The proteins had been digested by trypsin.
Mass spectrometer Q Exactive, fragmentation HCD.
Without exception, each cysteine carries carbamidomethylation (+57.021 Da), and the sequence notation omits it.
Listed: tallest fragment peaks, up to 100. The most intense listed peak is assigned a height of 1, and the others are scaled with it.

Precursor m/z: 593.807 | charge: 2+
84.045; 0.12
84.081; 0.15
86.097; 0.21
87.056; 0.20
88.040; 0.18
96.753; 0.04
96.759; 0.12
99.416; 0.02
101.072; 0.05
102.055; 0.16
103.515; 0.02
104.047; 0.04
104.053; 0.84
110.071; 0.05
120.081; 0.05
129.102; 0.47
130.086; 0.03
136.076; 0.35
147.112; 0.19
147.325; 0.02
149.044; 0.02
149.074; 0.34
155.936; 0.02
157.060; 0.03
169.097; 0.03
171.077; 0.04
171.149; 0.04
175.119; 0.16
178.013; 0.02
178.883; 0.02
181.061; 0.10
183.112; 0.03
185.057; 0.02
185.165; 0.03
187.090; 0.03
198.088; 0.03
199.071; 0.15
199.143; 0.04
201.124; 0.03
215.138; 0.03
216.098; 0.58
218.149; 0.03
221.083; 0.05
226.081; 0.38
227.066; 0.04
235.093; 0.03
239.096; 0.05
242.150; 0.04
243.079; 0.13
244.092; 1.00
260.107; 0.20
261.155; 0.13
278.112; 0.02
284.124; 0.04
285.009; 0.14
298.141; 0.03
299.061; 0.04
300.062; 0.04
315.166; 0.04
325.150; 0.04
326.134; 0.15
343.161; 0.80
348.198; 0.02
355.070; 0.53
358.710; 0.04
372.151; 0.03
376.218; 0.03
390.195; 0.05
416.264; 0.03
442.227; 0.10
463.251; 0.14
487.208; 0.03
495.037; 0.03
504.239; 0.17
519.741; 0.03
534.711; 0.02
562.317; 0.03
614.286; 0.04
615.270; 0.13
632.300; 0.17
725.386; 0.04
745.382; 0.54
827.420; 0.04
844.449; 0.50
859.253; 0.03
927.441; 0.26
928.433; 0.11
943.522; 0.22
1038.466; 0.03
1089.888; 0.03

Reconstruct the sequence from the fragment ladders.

Neutral mass 1185.599 Da (precursor m/z 593.807, 2+).

y-ion series, C-terminus onward, starting at 19.018 (water plus a proton):
y1 147.112: +128.094 = K
y? 261.155: +114.043 = a gap consistent with N, or G + G
y? 390.195: +129.040 = E
y? 504.239: +114.044 = N
y? 632.300: +128.061 = Q
y? 745.382: +113.082 = L/I
y? 844.449: +99.067 = V
y? 943.522: +99.073 = V
Last y ion to whole peptide (MH+): 243.08 = a gap (could be D + Q, or E + N, or G + W, in either order)

b series, reading in from the N-terminus, initial value a proton (1.007):
b2 244.092: +243.085 = a gap (could be D + Q, or E + N, or G + W, in either order)
b3 343.161: +99.069 = V
b4 442.227: +99.066 = V

Together the steps give (243.085 Da)VVLQNE(114.043 Da)K, with each open stretch written as its mass. Read L as L or I.

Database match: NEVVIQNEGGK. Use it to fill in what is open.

243.085 = NE (calculated 243.086)
114.043 = GG (calculated 114.043)
Whole peptide: calculated 1185.599 Da, measured 1185.599.

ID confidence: secure
Assignments: 84.05 E-18 immonium | 84.08 K-17 immonium | 86.10 L/I immonium | 87.06 a1 | 101.07 Q immonium | 102.06 E immonium | 129.10 y1-18 | 130.09 y1-17 | 147.11 y1 | 171.15 internal-VV-28 | 199.14 internal-VV | 216.10 a2 | 226.08 b2-18 | 227.07 b2-17 | 242.15 internal-IQ | 244.09 b2 | 261.16 y3 | 315.17 a3 | 325.15 b3-18 | 326.13 b3-17 | 343.16 b3 | 372.15 internal-QNE | 390.20 y4 | 442.23 b4 | 487.21 y5-17 | 504.24 y5 | 614.29 y6-18 | 615.27 y6-17 | 632.30 y6 | 745.38 y7 | 827.42 y8-17 | 844.45 y8 | 943.52 y9
Probably mixed in: MQSDYVSGTAK (2+, m/z 593.77): 218.15 y2 | 260.11 b2 | 376.22 y4 | 463.25 y5 | 562.32 y6 | 725.39 y7 | 927.44 y9